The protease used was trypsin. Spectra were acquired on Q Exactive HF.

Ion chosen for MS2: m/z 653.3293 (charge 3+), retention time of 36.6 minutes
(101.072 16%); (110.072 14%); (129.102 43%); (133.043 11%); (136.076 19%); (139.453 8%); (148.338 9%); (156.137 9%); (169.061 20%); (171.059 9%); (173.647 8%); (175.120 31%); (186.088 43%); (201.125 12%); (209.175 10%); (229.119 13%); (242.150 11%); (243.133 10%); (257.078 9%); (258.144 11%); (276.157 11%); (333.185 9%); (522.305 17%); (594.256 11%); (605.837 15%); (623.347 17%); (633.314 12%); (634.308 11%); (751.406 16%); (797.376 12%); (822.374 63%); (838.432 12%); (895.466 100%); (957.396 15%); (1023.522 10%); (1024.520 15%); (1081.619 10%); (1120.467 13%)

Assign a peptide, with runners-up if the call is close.
SPNHGTVELQGSQTALYR, probability 99%

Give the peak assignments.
[(175.120, "y1"), (522.305, "y4"), (623.347, "y5"), (751.406, "y6"), (838.432, "y7"), (895.466, "y8"), (1023.522, "y9"), (594.256, "b6"), (822.374, "b8"), (186.088, "int(QG)"), (201.125, "int(TV)"), (229.119, "int(VE)"), (242.150, "int(LQ)"), (243.133, "int(EL)"), (258.144, "int(GTV)"), (101.072, "Q immonium"), (110.072, "H immonium"), (136.076, "Y immonium")]

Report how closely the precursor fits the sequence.
Calculated m/z 653.3291 implies an error of +0.4 ppm.